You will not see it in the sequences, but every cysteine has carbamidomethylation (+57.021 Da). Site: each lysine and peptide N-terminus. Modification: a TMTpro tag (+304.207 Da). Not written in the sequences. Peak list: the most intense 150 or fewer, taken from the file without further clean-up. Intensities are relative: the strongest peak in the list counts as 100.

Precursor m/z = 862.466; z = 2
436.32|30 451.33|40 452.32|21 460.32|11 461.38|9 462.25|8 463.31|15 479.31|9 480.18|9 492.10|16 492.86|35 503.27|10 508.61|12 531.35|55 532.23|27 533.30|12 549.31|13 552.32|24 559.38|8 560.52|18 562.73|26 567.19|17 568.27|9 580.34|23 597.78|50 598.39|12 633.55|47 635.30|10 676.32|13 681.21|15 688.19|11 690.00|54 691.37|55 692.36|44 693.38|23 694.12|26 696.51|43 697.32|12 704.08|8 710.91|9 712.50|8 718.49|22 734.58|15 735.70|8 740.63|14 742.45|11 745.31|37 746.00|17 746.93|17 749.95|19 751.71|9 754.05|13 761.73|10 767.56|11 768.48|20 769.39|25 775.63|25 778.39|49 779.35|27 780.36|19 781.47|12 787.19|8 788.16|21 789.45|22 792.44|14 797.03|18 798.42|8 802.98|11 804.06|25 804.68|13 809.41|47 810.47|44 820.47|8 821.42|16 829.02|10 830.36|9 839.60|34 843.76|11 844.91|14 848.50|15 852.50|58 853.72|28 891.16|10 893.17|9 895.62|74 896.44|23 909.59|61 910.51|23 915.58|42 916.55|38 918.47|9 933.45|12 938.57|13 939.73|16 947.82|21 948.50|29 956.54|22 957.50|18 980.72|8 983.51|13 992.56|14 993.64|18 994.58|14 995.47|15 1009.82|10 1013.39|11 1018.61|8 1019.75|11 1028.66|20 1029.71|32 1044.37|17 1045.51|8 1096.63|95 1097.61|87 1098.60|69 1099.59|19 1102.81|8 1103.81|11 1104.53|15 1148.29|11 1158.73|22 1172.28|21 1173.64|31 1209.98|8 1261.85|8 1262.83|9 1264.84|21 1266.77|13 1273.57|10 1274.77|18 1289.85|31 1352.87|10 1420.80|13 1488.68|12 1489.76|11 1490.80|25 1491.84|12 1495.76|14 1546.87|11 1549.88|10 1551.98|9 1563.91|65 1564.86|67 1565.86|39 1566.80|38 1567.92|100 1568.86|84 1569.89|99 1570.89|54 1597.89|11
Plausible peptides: {"MMEIFSETK": "probable"}
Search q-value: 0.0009; Species: Homo sapiens; Neutral mass: 1722.917 Da; Order not fixed by the main ion series: S6-E7
Peak annotations: b1 436.32, y1 451.33, b2-H2O 549.31, y2 552.32, b2 567.19, b3 696.51, b3 isotope 697.32, y4 768.48, b4 809.41, y5 915.58, b5-H2O 938.57, b5 956.54, y6 1028.66, b8 1273.57

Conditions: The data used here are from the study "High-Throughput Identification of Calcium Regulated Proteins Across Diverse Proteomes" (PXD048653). The sample material stems from Homo sapiens. Experimental condition: strain: HEK293T; material: cell lysate, soluble fraction after heating; treatment: thermal gradient 42-62 °C (PISA); fraction: 2. The proteins underwent trypsin digestion. The spectra come from Orbitrap Eclipse, and fragmentation was by CID. Expect fragment mass errors of up to 0.5 m/z.